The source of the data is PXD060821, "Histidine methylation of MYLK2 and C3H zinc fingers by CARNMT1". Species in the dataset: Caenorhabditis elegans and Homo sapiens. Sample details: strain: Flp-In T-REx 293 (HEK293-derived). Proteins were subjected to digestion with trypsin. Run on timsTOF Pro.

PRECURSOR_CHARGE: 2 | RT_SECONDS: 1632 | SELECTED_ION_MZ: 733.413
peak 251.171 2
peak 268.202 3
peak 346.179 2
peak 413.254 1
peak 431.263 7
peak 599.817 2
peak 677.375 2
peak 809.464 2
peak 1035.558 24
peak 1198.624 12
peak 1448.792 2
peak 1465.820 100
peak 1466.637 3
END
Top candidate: [+26.0157]-IKYPENFFLLR (very low, 35%)
Measured neutral mass: 1464.811 Da
What each peak is: 251.171 b(2)-NH3; 268.202 b(2); 413.254 b(3)-H2O; 431.263 b(3); 599.817 y(9)++; 809.464 y(6); 1035.558 y(8); 1198.624 y(9); 1465.820 precursor